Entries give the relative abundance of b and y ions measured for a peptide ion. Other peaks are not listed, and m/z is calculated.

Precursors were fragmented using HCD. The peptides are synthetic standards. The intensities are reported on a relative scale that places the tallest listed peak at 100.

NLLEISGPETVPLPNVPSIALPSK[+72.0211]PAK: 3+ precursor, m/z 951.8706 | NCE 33
m/z:1700.995; ab:4; ann:y16
m/z:1490.858; ab:10; ann:y14
m/z:1393.805; ab:2; ann:y13
m/z:1363.747; ab:2; ann:b13
m/z:1279.762; ab:3; ann:y12
m/z:1180.694; ab:93; ann:y11
m/z:1153.610; ab:6; ann:b11
m/z:1083.641; ab:11; ann:y10
m/z:1054.542; ab:4; ann:b10
m/z:996.609; ab:9; ann:y9
m/z:900.535; ab:8; ann:y17^2+
m/z:883.525; ab:28; ann:y8
m/z:824.451; ab:1; ann:b8
m/z:812.488; ab:21; ann:y7
m/z:802.475; ab:1; ann:y15^2+
m/z:745.932; ab:4; ann:y14^2+
m/z:727.398; ab:2; ann:b7
m/z:699.404; ab:100; ann:y6
m/z:670.377; ab:5; ann:b6
m/z:602.351; ab:3; ann:y5
m/z:590.850; ab:5; ann:y11^2+
m/z:583.345; ab:7; ann:b5
m/z:515.319; ab:18; ann:y4
m/z:470.261; ab:26; ann:b4
m/z:442.266; ab:2; ann:y8^2+
m/z:341.218; ab:25; ann:b3
m/z:315.203; ab:33; ann:y3
m/z:228.134; ab:24; ann:b2
m/z:218.150; ab:3; ann:y2
m/z:147.113; ab:8; ann:y1

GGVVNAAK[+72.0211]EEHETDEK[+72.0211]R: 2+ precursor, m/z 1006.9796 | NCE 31
m/z:1700.772; ab:35; ann:y13
m/z:1638.724; ab:3; ann:b15
m/z:1586.729; ab:7; ann:y12
m/z:1515.692; ab:77; ann:y11
m/z:1509.682; ab:19; ann:b14
m/z:1444.655; ab:34; ann:y10
m/z:1394.655; ab:12; ann:b13
m/z:1244.539; ab:83; ann:y9
m/z:1164.564; ab:7; ann:b11
m/z:1115.496; ab:54; ann:y8
m/z:1027.505; ab:5; ann:b10
m/z:986.454; ab:50; ann:y7
m/z:978.469; ab:40; ann:y16^2+
m/z:949.958; ab:16; ann:y15^2+
m/z:900.424; ab:41; ann:y14^2+
m/z:898.463; ab:6; ann:b9
m/z:850.890; ab:91; ann:y13^2+
m/z:849.395; ab:43; ann:y6
m/z:793.868; ab:50; ann:y12^2+
m/z:769.420; ab:4; ann:b8
m/z:758.350; ab:20; ann:y11^2+
m/z:722.831; ab:14; ann:y10^2+
m/z:720.352; ab:47; ann:y5
m/z:504.278; ab:100; ann:y3
m/z:498.267; ab:28; ann:b6
m/z:385.214; ab:3; ann:b8^2+
m/z:375.235; ab:47; ann:y2
m/z:313.187; ab:27; ann:b4
m/z:214.119; ab:85; ann:b3
m/z:175.119; ab:71; ann:y1

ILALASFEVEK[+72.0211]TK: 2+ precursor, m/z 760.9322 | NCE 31
m/z:1407.773; ab:2; ann:y12
m/z:1294.689; ab:32; ann:y11
m/z:1223.652; ab:14; ann:y10
m/z:1110.568; ab:40; ann:y9
m/z:1073.588; ab:4; ann:b10
m/z:1039.531; ab:62; ann:y8
m/z:952.499; ab:14; ann:y7
m/z:944.545; ab:3; ann:b9
m/z:805.430; ab:21; ann:y6
m/z:716.434; ab:1; ann:b7
m/z:676.388; ab:22; ann:y5
m/z:577.319; ab:45; ann:y4
m/z:569.366; ab:1; ann:b6
m/z:448.277; ab:19; ann:y3
m/z:411.297; ab:10; ann:b4
m/z:298.213; ab:86; ann:b3
m/z:248.160; ab:13; ann:y2
m/z:227.175; ab:100; ann:b2
m/z:147.113; ab:21; ann:y1

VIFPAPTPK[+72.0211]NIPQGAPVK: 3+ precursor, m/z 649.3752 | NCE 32
m/z:1220.700; ab:7; ann:y11
m/z:1123.647; ab:4; ann:y10
m/z:1023.587; ab:2; ann:b9
m/z:924.025; ab:1; ann:y17^2+
m/z:923.531; ab:9; ann:y9
m/z:900.506; ab:2; ann:b17^2+
m/z:867.483; ab:19; ann:y16^2+
m/z:823.471; ab:1; ann:b8
m/z:809.488; ab:5; ann:y8
m/z:802.446; ab:54; ann:b15^2+
m/z:738.417; ab:3; ann:b13^2+
m/z:726.419; ab:6; ann:b7
m/z:709.904; ab:7; ann:y13^2+
m/z:696.404; ab:100; ann:y7
m/z:610.854; ab:33; ann:y11^2+
m/z:599.351; ab:7; ann:y6
m/z:569.319; ab:5; ann:b10^2+
m/z:528.318; ab:5; ann:b5
m/z:512.297; ab:5; ann:b9^2+
m/z:471.293; ab:17; ann:y5
m/z:457.281; ab:2; ann:b4
m/z:360.228; ab:11; ann:b3
m/z:348.706; ab:29; ann:y7^2+
m/z:343.234; ab:42; ann:y3
m/z:213.160; ab:73; ann:b2
m/z:147.113; ab:30; ann:y1

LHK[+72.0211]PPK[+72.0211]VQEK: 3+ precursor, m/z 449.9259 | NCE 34
m/z:897.504; ab:4; ann:y7
m/z:845.488; ab:3; ann:b6
m/z:800.451; ab:22; ann:y6
m/z:703.398; ab:17; ann:y5
m/z:645.372; ab:3; ann:b5
m/z:549.314; ab:2; ann:y8^2+
m/z:503.282; ab:44; ann:y4
m/z:451.266; ab:100; ann:b3
m/z:423.248; ab:3; ann:b6^2+
m/z:404.214; ab:12; ann:y3
m/z:400.729; ab:10; ann:y6^2+
m/z:276.155; ab:16; ann:y2
m/z:274.663; ab:2; ann:b4^2+
m/z:251.150; ab:36; ann:b2
m/z:147.113; ab:18; ann:y1

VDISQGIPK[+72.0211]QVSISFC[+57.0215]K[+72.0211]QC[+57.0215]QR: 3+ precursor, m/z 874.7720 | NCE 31
m/z:1612.757; ab:1; ann:y12
m/z:1298.598; ab:4; ann:y9
m/z:1262.120; ab:10; ann:y20^2+
m/z:1237.679; ab:2; ann:b11
m/z:1224.599; ab:1; ann:b20^2+
m/z:1185.514; ab:3; ann:y8
m/z:1160.569; ab:3; ann:b19^2+
m/z:1138.610; ab:4; ann:b10
m/z:1104.549; ab:3; ann:y17^2+
m/z:1098.482; ab:3; ann:y7
m/z:1016.525; ab:1; ann:b17^2+
m/z:955.467; ab:31; ann:y14^2+
m/z:836.451; ab:18; ann:b15^2+
m/z:791.383; ab:4; ann:y5
m/z:713.383; ab:18; ann:b7
m/z:600.299; ab:24; ann:b6
m/z:591.267; ab:24; ann:y4
m/z:415.219; ab:17; ann:b4
m/z:328.187; ab:20; ann:b3
m/z:303.178; ab:5; ann:y2
m/z:215.103; ab:18; ann:b2
m/z:175.119; ab:100; ann:y1

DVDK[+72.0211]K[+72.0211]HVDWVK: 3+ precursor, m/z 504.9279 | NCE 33
m/z:983.531; ab:33; ann:y7
m/z:867.421; ab:54; ann:b6
m/z:783.415; ab:57; ann:y6
m/z:649.841; ab:100; ann:y9^2+
m/z:646.356; ab:26; ann:y5
m/z:592.327; ab:31; ann:y8^2+
m/z:547.287; ab:31; ann:y4
m/z:492.269; ab:25; ann:y7^2+
m/z:434.214; ab:4; ann:b6^2+
m/z:432.261; ab:36; ann:y3
m/z:392.211; ab:7; ann:y6^2+
m/z:246.181; ab:29; ann:y2
m/z:215.103; ab:31; ann:b2
m/z:147.113; ab:93; ann:y1